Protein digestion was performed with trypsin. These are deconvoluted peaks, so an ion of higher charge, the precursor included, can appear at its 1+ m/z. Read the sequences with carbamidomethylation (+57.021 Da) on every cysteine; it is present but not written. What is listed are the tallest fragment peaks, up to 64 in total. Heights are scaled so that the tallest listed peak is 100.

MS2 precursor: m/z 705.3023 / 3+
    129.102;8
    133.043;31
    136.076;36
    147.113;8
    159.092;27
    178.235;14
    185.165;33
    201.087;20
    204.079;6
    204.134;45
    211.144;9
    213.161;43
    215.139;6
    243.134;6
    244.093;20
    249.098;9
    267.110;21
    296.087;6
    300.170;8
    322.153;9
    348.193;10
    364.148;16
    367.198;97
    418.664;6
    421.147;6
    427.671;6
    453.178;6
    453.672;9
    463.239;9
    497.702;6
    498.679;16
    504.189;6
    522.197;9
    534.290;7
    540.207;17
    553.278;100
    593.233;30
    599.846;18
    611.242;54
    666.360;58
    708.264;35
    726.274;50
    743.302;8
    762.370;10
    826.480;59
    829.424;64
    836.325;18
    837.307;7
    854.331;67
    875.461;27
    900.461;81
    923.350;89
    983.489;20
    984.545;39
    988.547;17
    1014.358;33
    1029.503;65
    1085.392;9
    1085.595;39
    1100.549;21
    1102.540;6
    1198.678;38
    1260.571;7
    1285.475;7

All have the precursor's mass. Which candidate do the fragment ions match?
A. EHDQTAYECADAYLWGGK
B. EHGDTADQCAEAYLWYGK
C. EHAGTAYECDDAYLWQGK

(B)

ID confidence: almost certain, 99%
Identified fragments: y1 = 147.113; y2 = 204.134; y3 = 367.198; y4 = 553.278; y5 = 666.360; y6 = 829.424; y7 = 900.461; y8 = 1029.503; y9 = 1100.549; y10 = 1260.571; b2 = 267.110; b5 = 540.207; b6 = 611.242; b7 = 726.274; b8 = 854.331; b8(2+) = 427.671; b9 = 1014.358; b10 = 1085.392; b12 = 1285.475; y1-18 = 129.102; b2-18 = 249.098; b4-18 = 421.147; b5-18 = 522.197; b6-18 = 593.233; b7-18 = 708.264; b8-18 = 836.325; b8-17 = 837.307; b8-18(2+) = 418.664; b9-18(2+) = 498.679; internal AE = 201.087; internal DQ = 244.093; internal LW = 300.170; internal AYL = 348.193; internal EAY = 364.148; imm. C(cam) = 133.043; imm. Y = 136.076; imm. W = 159.092